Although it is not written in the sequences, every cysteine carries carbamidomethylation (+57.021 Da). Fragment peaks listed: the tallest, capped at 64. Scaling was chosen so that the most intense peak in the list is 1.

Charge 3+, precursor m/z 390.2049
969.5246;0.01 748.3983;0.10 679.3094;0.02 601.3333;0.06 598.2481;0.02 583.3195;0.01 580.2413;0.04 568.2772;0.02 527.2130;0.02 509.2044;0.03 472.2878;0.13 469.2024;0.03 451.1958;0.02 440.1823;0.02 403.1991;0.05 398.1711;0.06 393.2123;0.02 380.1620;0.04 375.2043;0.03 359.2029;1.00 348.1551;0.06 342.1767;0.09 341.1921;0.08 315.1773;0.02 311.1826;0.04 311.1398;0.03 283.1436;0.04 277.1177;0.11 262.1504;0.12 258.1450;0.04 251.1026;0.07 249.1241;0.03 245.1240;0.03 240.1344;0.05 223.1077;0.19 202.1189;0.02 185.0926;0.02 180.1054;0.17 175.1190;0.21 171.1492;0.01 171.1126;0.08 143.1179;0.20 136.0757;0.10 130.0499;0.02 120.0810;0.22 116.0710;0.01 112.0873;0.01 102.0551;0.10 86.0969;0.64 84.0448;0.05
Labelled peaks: 84.0448 immonium E-H2O, 86.0969 immonium L/I, 102.0551 immonium E, 112.0873 immonium R-NH3, 120.0810 immonium F, 136.0757 immonium Y, 143.1179 a2, 171.1126 b2, 175.1190 y1, 180.1054 y3^2+, 185.0926 internal-PS, 223.1077 internal-SY-CO, 240.1344 b3-H2O, 245.1240 y2-NH3, 249.1241 internal-FE-CO, 251.1026 internal-SY, 258.1450 b3, 262.1504 y2, 277.1177 internal-FE, 283.1436 internal-YF-CO, 311.1398 internal-YF, 341.1921 y3-H2O, 342.1767 y3-NH3, 359.2029 y3, 380.1620 internal-SYF-H2O, 398.1711 internal-SYF, 403.1991 b4-H2O, 440.1823 internal-YFE, 472.2878 y4, 527.2130 internal-SYFE, 568.2772 b5, 583.3195 y5-H2O, 601.3333 y5, 679.3094 b6-H2O, 748.3983 y6
Plausible peptides:
1) AVSYFEIPSR, 0.99
Modified residues: none; Elemental formula: C54H81N13O16; Mass error: +0.4 ppm; Bond coverage: 8 of 9; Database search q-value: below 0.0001; Source protein: Alpha-aminoadipate reductase (SMACR_01210, A0A8S8ZNX2)

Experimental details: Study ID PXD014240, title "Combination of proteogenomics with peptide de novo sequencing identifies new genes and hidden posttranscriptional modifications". The sample was obtained from Sordaria macrospora. The sample: strain: R19027 (wild type); genotype: wild type; genome: PRJNA391581; material: mycelium; time: 7 days; medium: BMM liquid medium; method: trypsin digestion, pH 8. Cleavage enzyme: trypsin.